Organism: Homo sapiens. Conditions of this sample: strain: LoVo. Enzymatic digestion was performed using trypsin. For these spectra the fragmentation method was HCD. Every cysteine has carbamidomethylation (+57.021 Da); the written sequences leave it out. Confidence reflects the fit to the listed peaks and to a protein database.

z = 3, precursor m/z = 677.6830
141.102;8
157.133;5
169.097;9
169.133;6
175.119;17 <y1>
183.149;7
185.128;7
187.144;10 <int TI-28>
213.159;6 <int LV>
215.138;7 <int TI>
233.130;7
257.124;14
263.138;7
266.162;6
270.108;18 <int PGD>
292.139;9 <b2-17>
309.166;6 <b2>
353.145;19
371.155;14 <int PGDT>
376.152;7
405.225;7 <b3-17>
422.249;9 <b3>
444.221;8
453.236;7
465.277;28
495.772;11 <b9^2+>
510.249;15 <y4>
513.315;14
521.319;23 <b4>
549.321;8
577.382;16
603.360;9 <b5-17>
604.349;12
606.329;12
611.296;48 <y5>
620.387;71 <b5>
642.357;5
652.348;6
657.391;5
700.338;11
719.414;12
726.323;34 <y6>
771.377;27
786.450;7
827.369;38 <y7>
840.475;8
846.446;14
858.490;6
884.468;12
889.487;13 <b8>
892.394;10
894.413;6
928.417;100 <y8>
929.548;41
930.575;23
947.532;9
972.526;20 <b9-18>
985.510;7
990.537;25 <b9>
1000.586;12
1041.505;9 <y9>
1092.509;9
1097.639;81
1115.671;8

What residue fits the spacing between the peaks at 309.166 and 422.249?
The gap is 113.083, which matches leucine or isoleucine (L/I), residue mass 113.084.

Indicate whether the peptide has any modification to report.
Yes. Modification entry: carbamylation on the N-terminus.

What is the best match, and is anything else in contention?
1. [+43.0058]-KHLVVPGDTITTDTGFMR | secure

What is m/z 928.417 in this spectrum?
Assignment for m/z 928.417: y8, i.e. the last 8 residues (TTDTGFMR), charge 1+.

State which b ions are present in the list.
b2, b3, b4, b5, b8 and b9.

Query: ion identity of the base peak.
The m/z 928.417 peak is y8, meaning the last 8 residues (TTDTGFMR), charge 1+.

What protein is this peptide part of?
Exosome complex component RRP4 (EXOSC2, Q13868), residues 24 to 41.